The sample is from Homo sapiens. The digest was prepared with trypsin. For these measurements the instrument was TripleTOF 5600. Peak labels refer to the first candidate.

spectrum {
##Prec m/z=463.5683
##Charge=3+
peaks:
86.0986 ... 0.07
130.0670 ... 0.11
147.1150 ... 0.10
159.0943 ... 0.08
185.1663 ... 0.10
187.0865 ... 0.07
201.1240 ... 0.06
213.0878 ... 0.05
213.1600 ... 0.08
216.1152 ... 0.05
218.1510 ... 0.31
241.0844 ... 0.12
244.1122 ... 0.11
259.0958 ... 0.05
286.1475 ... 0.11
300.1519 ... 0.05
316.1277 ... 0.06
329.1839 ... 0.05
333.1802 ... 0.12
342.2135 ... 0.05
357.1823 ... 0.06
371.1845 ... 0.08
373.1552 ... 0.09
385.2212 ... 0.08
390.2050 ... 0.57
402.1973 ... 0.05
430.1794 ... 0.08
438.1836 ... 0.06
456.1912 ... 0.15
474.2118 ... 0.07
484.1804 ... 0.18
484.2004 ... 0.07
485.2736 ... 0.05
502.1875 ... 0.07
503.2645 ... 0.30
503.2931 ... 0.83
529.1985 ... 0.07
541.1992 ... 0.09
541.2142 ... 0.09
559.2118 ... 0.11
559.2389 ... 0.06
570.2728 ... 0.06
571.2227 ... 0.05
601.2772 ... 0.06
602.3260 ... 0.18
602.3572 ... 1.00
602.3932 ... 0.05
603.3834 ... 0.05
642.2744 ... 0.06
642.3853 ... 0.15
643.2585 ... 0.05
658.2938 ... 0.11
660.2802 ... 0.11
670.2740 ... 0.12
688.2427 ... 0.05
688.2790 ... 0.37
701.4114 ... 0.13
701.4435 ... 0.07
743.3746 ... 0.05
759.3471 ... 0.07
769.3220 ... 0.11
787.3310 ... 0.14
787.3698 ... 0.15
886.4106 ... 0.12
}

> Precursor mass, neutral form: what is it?
Subtract 1.00728 from the m/z and multiply the result by 3: 1387.683 Da.

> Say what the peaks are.
147.1150: y1; 218.1510: y2; 333.1802: y3; 390.2050: y4; 503.2931: y5; 602.3572: y6; 701.4114: y7; 259.0958: b2; 502.1875: b4; 688.2790: b5; 787.3310: b6; 886.4106: b7; 201.1240: y2-NH3; 187.0865: y4-NH3²⁺; 485.2736: y5-H2O; 342.2135: y7-H2O²⁺; 241.0844: b2-H2O; 484.1804: b4-H2O; 670.2740: b5-H2O; 769.3220: b6-H2O; 660.2802: a5; 185.1663: int VI-CO; 213.1600: int VI; 216.1152: int GW-CO; 244.1122: int GW; 357.1823: int IGDA; 373.1552: int EGW; 559.2389: int EGWW; 86.0986: imm(L/I); 159.0943: imm(W)

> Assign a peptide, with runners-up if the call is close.
EEGWWVVIGDAK (prob. 99%)

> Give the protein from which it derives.
U5 small nuclear ribonucleoprotein 200 kDa helicase (SNRNP200, O75643), residues 2061 to 2072.

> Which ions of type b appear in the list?
b2, b4, b5, b6 and b7.